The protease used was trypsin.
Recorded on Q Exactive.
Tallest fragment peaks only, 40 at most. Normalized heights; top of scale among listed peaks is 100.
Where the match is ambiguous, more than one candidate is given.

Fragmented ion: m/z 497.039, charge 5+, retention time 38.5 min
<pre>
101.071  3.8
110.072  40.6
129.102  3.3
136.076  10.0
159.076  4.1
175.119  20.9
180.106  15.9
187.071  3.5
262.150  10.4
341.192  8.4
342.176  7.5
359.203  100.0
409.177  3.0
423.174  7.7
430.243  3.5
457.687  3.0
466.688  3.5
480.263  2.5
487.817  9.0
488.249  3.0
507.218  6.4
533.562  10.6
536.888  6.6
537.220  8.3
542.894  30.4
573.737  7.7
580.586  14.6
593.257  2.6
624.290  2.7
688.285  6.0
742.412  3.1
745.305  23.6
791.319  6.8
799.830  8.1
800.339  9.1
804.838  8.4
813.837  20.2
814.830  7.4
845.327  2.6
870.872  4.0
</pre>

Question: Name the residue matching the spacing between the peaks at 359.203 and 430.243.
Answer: The spacing of 71.040 matches alanine (A), whose residue mass is 71.037.

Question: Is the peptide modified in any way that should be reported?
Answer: No.

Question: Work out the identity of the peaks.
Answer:
* 101.07 = Imm-Q
* 110.07 = Imm-H
* 136.08 = Imm-Y
* 159.08 = a2
* 175.12 = y1
* 180.11 = y3²⁺
* 187.07 = b2
* 262.15 = y2
* 341.19 = y3-H2O
* 342.18 = y3-NH3
* 359.20 = y3
* 423.17 = b7²⁺
* 430.24 = y4
* 457.69 = b8-H2O²⁺
* 466.69 = b8²⁺
* 507.22 = b9-H2O²⁺
* 542.89 = b14³⁺
* 573.74 = b10²⁺
* 580.59 = b15³⁺
* 593.26 = b5
* 742.41 = y7
* 745.31 = b13²⁺
* 804.84 = b14-H2O²⁺
* 813.84 = b14²⁺

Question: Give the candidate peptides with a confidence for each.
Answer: DAYKDDHSVDIDDHILQAAPSR
Confidence: confident

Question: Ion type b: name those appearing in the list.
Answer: b2, b5, b7, b8, b10, b13, b14 and b15.

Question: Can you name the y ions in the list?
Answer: y1, y2, y3, y4 and y7.

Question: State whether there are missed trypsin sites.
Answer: 1 left uncut: after K4.

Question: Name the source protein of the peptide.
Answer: GPI anchored protein, putative (AFUB_066710, B0Y6F1, Aspergillus fumigatus), residues 243 to 264.